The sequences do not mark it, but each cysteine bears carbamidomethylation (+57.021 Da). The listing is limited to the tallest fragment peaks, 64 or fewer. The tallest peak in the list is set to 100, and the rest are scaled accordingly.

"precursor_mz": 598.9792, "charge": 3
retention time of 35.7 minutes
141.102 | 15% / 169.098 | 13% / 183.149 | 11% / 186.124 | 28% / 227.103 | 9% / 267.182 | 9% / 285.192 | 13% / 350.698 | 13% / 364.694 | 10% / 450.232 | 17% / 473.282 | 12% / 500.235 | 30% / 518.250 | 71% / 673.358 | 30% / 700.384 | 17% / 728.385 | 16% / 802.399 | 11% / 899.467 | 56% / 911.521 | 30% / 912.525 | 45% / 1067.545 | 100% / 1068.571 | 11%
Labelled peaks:
y4+	473.282
y6+ +AE	673.358
y7+ +E	802.399
y8+ +P	899.467
y8++	450.232
y10+ +PA	1067.545
b5+	518.250
b7+ +PL	728.385
b7++	364.694
b5-H2O+	500.235
a7+	700.384
internal PA-CO	141.102
internal PA	169.098
internal PE	227.103
Proposed peptide: HGVSHPLPAPEAEAQVR
Est. probability: 90%
Bond coverage: 6 of 16 | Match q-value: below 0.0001 | Neutral mass: 1793.916 Da

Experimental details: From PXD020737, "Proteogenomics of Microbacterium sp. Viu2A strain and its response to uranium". This one is from Microbacterium sp. Recorded for this sample: strain: Viu2A. The protease here was trypsin. The mass spectrometer was Q Exactive HF.